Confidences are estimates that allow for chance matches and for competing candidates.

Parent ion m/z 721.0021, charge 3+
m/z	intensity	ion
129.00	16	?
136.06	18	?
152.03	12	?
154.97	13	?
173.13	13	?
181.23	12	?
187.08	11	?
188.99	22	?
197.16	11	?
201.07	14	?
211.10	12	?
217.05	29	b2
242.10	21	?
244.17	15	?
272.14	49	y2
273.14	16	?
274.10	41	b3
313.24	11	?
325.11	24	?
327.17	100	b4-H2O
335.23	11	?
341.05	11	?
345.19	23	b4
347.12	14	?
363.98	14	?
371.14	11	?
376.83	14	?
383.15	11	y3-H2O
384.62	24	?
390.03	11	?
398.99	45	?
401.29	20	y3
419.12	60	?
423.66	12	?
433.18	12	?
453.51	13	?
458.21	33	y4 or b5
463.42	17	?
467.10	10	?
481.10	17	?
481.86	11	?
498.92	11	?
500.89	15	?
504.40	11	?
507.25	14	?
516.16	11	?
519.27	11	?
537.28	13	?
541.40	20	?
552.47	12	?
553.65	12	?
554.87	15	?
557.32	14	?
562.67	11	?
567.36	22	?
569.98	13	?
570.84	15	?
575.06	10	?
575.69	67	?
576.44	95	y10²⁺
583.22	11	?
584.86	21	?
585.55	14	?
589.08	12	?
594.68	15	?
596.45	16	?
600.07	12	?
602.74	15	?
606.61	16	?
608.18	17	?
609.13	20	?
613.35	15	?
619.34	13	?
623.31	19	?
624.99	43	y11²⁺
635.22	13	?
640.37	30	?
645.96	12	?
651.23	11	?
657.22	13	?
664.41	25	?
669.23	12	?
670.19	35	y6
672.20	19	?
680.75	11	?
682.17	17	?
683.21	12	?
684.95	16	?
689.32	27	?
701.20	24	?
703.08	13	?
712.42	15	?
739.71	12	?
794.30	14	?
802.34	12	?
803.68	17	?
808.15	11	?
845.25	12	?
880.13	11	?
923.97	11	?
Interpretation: SEGALQVLDPGSRT[Phospho]PDGEPR (prob. 80%); else SEGALQVLDPGS[Phospho]RTPDGEPR (prob. 20%)
The site of the modification is ambiguous.
Taxon: Mus musculus
Neutral mass: 2159.984 Da

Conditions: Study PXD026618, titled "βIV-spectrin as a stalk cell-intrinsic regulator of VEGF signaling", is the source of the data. The specimen is from Mus musculus. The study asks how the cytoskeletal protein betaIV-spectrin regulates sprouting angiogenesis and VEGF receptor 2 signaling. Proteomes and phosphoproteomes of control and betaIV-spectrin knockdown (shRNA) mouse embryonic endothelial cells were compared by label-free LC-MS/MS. Experimental condition: material: endothelial cells; extract: phosphopeptide enrichment, Fe-NTA. Spectra from Orbitrap Fusion Lumos. Expect fragment mass errors of up to 0.5 m/z.